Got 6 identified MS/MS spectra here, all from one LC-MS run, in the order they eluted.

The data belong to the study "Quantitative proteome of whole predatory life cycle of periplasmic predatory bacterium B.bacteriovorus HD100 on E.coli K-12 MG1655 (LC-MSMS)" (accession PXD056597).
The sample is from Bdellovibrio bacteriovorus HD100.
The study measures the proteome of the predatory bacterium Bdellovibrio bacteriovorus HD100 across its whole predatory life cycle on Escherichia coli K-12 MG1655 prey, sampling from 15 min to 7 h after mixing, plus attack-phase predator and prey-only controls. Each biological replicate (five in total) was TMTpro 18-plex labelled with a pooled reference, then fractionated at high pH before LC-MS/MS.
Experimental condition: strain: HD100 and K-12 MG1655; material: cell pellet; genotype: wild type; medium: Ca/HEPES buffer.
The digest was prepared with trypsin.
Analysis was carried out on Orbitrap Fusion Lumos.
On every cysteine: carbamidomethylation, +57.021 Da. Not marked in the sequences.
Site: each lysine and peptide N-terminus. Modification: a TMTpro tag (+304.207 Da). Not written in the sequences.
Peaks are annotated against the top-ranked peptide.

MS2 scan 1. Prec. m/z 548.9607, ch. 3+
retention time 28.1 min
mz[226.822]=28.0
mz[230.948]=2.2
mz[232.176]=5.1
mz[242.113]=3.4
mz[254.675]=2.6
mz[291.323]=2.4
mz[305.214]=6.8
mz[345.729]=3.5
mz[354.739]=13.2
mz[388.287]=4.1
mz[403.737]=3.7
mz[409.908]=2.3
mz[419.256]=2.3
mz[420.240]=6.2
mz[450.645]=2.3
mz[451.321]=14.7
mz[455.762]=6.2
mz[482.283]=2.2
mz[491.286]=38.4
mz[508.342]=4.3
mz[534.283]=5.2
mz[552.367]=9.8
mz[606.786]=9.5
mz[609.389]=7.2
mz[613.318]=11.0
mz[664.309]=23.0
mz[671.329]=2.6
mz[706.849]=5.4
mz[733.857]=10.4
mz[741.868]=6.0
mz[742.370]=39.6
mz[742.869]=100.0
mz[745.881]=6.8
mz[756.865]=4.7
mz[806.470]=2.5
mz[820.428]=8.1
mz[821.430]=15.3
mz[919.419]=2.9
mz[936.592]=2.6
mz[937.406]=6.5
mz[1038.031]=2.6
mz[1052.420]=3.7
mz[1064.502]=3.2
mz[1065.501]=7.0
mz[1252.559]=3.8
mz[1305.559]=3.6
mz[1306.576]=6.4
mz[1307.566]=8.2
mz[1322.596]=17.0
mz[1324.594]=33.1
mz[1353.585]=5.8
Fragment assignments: intact tag 305.214 | y3-18^2 345.729 | y3^2 354.739 | y4-17^2 403.737 | b1 420.240 | y1 451.321 | y6-18^2 482.283 | y6^2 491.286 | y2 552.367 | y8^2 613.318 | b3 664.309 | y4-17 806.470 | b6 937.406
Best match: DEDGTDRTK (99%)
Bonds covered: 5 of 8 | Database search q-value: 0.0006

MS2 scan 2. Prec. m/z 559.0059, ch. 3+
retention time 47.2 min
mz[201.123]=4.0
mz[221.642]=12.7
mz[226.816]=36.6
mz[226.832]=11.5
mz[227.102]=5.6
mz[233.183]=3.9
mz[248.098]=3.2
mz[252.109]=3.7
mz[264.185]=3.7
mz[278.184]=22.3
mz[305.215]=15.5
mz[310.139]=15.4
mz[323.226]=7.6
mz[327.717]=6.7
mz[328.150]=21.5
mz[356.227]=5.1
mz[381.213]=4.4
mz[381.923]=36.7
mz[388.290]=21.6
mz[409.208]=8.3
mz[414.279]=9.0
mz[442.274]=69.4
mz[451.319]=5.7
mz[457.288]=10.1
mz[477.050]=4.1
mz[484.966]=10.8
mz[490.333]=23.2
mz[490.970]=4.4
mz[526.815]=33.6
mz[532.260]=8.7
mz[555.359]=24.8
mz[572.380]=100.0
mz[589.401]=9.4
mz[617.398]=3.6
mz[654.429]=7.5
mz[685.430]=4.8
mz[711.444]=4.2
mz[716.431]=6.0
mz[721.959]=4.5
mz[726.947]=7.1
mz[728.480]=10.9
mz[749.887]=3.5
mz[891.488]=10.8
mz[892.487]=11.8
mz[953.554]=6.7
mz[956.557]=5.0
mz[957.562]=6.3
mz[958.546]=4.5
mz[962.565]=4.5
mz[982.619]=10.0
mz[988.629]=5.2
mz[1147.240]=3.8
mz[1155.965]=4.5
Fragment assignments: internal TV 201.123 | b1^2 221.642 | internal PE 227.102 | b2^2 278.184 | intact tag 305.215 | internal PET-18 310.139 | b3^2 327.717 | internal PET 328.150 | b4^2 356.227 | a1 414.279 | b1 442.274 | internal GK 490.333 | y5 532.260 | b2 555.359 | b5^2 572.380 | internal VGK 589.401 | b3 654.429 | b7^2 685.430 | b4 711.444 | internal GKPE 716.431 | b8-18^2 726.947
Best match: HLVGKPETVS (99%)
Bonds covered: 6 of 9 | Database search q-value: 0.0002

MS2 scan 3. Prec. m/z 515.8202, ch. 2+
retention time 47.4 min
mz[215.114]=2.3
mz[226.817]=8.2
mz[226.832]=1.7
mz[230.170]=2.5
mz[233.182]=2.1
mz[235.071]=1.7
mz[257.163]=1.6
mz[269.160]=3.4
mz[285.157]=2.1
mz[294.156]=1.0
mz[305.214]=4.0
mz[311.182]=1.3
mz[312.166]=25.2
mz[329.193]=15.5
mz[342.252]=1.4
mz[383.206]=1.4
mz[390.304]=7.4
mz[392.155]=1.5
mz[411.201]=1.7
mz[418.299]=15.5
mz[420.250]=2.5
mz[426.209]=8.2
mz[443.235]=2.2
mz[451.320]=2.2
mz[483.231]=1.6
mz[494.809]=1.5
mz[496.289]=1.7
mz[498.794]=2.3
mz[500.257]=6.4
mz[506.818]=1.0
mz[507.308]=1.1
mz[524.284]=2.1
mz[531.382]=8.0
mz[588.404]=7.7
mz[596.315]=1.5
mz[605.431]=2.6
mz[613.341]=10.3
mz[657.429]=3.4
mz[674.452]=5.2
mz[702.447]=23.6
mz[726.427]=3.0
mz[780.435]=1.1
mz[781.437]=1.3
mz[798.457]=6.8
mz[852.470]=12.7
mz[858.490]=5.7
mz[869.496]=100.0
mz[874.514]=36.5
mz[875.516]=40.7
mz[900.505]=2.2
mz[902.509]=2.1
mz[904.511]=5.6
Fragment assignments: y2-17 215.114 | internal IGN 285.157 | intact tag 305.214 | y3-18 311.182 | y3-17 312.166 | y3 329.193 | a1 390.304 | b1 418.299 | y4-17 426.209 | y4 443.235 | y5-17 483.231 | y5 500.257 | precursor-18^2 506.818 | precursor-17^2 507.308 | b2 531.382 | b3 588.404 | y6-17 596.315 | y6 613.341 | a4 674.452 | b4 702.447
Best match: LIGNPGR (95%)
Bonds covered: 4 of 6 | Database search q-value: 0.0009

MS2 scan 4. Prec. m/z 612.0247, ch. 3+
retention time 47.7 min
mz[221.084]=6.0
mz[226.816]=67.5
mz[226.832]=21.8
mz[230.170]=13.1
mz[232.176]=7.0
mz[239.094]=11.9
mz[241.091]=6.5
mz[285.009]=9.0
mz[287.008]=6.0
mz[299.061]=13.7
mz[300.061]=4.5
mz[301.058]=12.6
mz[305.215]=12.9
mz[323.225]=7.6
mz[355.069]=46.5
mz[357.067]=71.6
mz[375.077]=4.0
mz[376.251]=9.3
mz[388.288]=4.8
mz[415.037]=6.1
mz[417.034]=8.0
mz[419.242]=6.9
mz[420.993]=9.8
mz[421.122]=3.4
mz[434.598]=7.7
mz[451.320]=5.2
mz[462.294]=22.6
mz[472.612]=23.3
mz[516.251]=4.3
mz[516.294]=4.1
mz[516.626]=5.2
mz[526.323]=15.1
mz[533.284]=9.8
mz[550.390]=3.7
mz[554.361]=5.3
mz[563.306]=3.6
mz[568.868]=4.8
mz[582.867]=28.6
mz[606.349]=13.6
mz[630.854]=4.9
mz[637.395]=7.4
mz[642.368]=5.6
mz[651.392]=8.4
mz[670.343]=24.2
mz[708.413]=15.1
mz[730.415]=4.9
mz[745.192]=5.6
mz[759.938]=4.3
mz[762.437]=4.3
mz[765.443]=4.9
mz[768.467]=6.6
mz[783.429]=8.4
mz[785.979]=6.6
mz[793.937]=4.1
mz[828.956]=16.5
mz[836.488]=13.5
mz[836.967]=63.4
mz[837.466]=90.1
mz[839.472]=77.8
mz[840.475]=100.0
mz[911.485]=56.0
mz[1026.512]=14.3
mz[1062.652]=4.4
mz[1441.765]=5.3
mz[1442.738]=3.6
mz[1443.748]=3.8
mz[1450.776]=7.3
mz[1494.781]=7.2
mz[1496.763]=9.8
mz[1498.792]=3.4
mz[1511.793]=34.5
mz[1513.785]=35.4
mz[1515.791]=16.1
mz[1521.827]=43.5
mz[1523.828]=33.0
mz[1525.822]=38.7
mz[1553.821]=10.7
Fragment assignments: intact tag 305.215 | b1 376.251 | y3 419.242 | b3^2 462.294 | b4^2 526.323 | y4 533.284 | b5^2 582.867 | precursor-17^3 606.349 | b6^2 651.392 | y5 670.343 | b7^2 708.413 | y6 783.429 | y7 911.485 | y8 1026.512
Best match: AKDQIHNMIR (99%)
Bonds covered: 7 of 9 | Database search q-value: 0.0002

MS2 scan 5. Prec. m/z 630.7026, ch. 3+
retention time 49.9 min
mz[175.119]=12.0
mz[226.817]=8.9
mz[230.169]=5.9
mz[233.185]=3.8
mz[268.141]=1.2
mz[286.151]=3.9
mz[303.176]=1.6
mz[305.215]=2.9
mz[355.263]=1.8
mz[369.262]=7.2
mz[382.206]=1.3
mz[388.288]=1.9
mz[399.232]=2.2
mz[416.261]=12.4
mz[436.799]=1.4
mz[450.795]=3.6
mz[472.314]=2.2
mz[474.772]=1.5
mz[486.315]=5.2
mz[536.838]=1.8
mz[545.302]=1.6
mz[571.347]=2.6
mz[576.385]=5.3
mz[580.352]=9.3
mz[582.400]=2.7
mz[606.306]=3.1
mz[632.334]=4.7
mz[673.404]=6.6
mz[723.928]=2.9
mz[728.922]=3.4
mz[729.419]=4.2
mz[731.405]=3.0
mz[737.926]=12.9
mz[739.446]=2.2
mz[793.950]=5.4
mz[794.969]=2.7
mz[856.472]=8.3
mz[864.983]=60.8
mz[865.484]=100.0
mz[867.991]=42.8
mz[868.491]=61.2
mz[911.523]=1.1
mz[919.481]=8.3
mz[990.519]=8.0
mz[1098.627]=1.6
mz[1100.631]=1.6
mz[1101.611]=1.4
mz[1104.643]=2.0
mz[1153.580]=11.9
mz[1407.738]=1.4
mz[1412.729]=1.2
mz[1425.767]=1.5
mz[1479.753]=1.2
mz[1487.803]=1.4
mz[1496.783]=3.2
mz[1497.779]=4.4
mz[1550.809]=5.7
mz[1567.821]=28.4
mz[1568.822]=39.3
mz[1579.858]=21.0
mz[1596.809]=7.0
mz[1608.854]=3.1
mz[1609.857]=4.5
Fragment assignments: y1 175.119 | y2-17 286.151 | y2 303.176 | intact tag 305.215 | b1^2 369.262 | y3-17 399.232 | y3 416.261 | b2^2 450.795 | b3^2 486.315 | b4^2 536.838 | y4 545.302 | b5-18^2 571.347 | b5^2 580.352 | y5 632.334 | b7^2 673.404 | b8-18^2 728.922 | b8-17^2 729.419 | y6 731.405 | b8^2 737.926 | y8 919.481 | y9 990.519 | y10 1153.580
Best match: KYATSVSELQR (99%)
Bonds covered: 10 of 10 | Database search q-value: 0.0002

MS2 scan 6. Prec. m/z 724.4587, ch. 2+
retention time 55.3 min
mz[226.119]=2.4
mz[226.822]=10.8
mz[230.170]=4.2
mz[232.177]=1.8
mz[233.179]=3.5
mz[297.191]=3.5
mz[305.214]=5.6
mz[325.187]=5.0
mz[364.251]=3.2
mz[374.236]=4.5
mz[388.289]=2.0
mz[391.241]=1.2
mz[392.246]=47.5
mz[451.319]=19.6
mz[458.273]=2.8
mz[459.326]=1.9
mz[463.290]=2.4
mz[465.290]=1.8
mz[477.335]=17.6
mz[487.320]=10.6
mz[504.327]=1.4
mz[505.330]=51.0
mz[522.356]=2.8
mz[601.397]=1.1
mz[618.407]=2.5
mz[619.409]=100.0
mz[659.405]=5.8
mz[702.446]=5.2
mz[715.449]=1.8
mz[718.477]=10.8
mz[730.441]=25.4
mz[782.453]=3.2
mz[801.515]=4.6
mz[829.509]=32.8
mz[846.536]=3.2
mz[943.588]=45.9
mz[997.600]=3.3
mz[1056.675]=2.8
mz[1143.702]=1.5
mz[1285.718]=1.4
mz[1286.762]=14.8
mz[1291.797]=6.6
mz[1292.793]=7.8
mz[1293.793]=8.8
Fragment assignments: internal PGA 226.119 | intact tag 305.214 | internal PGAV 325.187 | a1 364.251 | b1 392.246 | y1 451.319 | a2 477.335 | b2-18 487.320 | b2 505.330 | y2 522.356 | y3-18 601.397 | y3 619.409 | b4 659.405 | a5 702.446 | precursor-18^2 715.449 | y4 718.477 | b5 730.441 | a6 801.515 | b6 829.509 | y6 846.536 | y7 943.588 | b8 997.600 | y8 1056.675
Best match: SIPGAVPAK (99%)
Bonds covered: 8 of 8 | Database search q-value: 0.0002